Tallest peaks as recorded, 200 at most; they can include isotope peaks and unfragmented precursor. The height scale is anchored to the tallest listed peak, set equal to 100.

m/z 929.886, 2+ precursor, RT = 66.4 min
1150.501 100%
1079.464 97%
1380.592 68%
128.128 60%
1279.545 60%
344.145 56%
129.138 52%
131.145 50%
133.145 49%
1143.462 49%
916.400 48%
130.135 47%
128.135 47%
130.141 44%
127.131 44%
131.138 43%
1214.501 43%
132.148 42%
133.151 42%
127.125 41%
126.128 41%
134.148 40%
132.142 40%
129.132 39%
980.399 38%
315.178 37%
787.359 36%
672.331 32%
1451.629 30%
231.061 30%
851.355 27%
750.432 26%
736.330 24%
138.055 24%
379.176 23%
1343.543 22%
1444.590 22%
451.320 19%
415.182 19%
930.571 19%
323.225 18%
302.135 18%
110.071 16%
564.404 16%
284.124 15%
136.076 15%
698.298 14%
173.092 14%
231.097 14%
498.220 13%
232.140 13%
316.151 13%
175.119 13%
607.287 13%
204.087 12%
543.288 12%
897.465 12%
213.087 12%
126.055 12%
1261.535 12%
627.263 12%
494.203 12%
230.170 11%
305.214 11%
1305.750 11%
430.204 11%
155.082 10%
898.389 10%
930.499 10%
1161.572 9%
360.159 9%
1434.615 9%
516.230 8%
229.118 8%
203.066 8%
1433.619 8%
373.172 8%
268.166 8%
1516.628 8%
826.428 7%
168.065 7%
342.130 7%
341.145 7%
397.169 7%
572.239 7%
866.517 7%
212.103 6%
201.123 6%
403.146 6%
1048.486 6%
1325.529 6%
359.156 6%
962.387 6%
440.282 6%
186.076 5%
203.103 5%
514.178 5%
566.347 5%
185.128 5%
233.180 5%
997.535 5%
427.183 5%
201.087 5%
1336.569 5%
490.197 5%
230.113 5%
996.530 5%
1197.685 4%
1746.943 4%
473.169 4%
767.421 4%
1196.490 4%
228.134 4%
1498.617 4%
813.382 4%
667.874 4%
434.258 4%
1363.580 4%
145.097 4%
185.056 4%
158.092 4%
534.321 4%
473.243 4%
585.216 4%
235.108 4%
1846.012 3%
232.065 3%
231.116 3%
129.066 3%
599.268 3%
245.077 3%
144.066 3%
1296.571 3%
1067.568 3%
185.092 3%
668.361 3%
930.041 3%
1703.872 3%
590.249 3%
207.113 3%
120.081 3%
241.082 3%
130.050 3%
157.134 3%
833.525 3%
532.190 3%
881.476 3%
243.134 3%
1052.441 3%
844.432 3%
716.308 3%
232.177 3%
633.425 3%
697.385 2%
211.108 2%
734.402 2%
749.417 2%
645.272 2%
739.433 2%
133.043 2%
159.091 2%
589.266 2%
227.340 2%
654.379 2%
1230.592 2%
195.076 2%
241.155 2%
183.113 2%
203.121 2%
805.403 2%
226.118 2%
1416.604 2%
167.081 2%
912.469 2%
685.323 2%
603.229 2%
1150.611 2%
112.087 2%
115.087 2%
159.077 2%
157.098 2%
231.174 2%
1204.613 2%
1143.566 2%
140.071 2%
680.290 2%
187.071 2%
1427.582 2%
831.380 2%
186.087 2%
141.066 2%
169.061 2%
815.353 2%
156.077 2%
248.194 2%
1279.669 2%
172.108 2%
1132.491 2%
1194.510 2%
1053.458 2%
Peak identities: 175.119 y1 +R, 232.140 y2 +G, 379.176 y3 +M[Oxidation], 494.203 y4 +D, 607.287 y5 +L, 736.330 y6 +E, 851.355 y7 +D, 980.399 y8 +E, 1143.462 y9 +Y, 572.239 y9 2+, 1214.501 y10 +A, 1343.543 y11 +E, 1444.590 y12 +T, 231.061 b2 +DD, 344.145 b3 +I, 415.182 b4 +A, 516.230 b5 +T, 645.272 b6 +E, 716.308 b7 +A, 158.092 y1-NH3, 315.178 y3-CH4SO, 430.204 y4-CH4SO, 543.288 y5-CH4SO, 672.331 y6-CH4SO, 787.359 y7-CH4SO, 916.400 y8-CH4SO, 962.387 y8-H2O, 1079.464 y9-CH4SO, 1150.501 y10-CH4SO, 1196.490 y10-H2O, 1279.545 y11-CH4SO, 1325.529 y11-H2O, 1380.592 y12-CH4SO, 1451.629 y13-CH4SO, 397.169 b4-H2O, 498.220 b5-H2O, 627.263 b6-H2O, 698.298 b7-H2O, 203.066 a2, 316.151 a3, 284.124 internal-ATE-H2O, 302.135 internal-ATE, 373.172 internal-ATEA, 112.087 immonium R-NH3, 136.076 immonium Y, 126.128 tag reporter, 127.125 tag reporter, 127.131 tag reporter, 128.128 tag reporter, 128.135 tag reporter, 129.132 tag reporter, 129.138 tag reporter, 130.135 tag reporter, 130.141 tag reporter, 131.138 tag reporter, 131.145 tag reporter, 132.142 tag reporter, 132.148 tag reporter, 133.145 tag reporter, 133.151 tag reporter, 134.148 tag reporter
Candidates:
* DDIATEAYEDELDM[Oxidation]GR	99%
PTMs: oxidation on M14
Chemical formula: C75H115N19O34S
Intensity explained: 72%
Bond coverage: 14 of 15
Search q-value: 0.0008
Stretches of unproven order: none

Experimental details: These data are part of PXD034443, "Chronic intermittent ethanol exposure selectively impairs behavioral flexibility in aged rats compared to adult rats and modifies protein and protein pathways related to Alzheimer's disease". The sample comes from Rattus norvegicus. Conditions of this sample: material: hippocampus; time: young adult (8 weeks old at start); tmt mix: ethanol gavage and water gavage rats; fraction: 10. Digestion of the proteins employed trypsin. The instrument in this experiment was Q Exactive HF.